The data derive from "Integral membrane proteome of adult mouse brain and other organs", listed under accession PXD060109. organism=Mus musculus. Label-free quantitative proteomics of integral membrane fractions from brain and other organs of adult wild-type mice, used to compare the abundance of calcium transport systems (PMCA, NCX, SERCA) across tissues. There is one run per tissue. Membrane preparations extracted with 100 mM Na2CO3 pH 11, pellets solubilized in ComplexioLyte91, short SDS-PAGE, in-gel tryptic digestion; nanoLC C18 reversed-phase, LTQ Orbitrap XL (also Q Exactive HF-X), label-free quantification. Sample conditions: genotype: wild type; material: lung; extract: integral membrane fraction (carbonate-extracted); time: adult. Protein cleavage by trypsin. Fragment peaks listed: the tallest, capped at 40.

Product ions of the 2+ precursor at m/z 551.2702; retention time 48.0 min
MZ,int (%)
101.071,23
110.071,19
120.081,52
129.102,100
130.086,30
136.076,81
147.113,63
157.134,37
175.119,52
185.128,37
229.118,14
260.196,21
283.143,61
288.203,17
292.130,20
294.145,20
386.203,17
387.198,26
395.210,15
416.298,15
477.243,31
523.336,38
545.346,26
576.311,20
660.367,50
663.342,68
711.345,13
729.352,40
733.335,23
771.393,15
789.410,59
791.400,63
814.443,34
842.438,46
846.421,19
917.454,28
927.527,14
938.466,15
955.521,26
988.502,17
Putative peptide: YFQSVTSNR
P(correct): 99%
Competing matches: none
Chemical formula: C48H72N14O16
Bond coverage: 6 of 8
From protein: Syntaxin-5 (Stx5, Q8K1E0)
Protein positions: 325-333
Taxon: Mus musculus
Precursor neutral mass: 1100.526 Da
Order not shown by the fragments: T6-N8
Assignments: y1 (175.119); y4 (477.243); y5 (576.311); y6 (663.342); y7 (791.400); y8 (938.466); y7-H2O²⁺ (387.198); a2 (283.143); Imm-Q (101.071); Imm-F (120.081); Imm-Y (136.076)